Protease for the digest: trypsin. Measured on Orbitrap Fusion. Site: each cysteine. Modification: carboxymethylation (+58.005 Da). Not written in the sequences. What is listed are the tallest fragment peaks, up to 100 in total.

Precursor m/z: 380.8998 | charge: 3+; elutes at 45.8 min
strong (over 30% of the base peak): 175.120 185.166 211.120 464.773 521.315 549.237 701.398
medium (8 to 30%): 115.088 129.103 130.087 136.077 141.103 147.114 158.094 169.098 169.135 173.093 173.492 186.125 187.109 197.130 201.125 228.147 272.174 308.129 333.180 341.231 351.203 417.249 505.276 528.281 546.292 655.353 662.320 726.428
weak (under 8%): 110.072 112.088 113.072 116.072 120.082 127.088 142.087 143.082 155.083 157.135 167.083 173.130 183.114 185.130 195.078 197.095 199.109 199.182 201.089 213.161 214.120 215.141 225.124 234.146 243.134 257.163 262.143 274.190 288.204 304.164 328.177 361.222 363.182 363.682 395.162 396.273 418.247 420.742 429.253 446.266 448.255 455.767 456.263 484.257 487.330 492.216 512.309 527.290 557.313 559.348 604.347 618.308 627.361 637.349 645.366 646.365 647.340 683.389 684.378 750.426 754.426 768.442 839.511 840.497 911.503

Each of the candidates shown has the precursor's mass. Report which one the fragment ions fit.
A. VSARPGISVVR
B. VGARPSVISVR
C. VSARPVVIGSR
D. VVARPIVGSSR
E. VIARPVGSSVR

Answer: E (VIARPVGSSVR). Tally of matched b and y ions: 5 for A, 4 for B, 3 for C, 3 for D and 12 for E.

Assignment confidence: 0.99
Ion assignments: 464.773 is y9^2, 521.315 is y10^2, 701.398 is y7, 185.166 is a2, 175.120 is y1, 505.276 is y5, 169.135 is internal PV-CO, 228.147 is internal AR, 187.109 is internal SV, 351.203 is y7^2, 158.094 is y1-NH3, 197.130 is internal PV, 169.098 is internal SV-H2O, 341.231 is internal IAR, 420.742 is y8-NH3^2, 604.347 is y6, 213.161 is b2, 683.389 is y7-H2O, 527.290 is internal PVGSSV, 112.088 is immonium R-NH3, 429.253 is y8^2, 684.378 is y7-NH3, 456.263 is y9-NH3^2, 257.163 is y2-NH3, 455.767 is y9-H2O^2, 911.503 is y9-NH3, 448.255 is y4, 157.135 is internal IA-CO, 512.309 is y10-H2O^2, 185.130 is internal IA, 361.222 is y3, 274.190 is y2
Looks chimeric with: VLGPSCK, 2+, precursor 381.20. Ions: 147.114 is y1, 308.129 is y2, 395.162 is y3, 492.216 is y4, 549.237 is y5, 662.320 is y6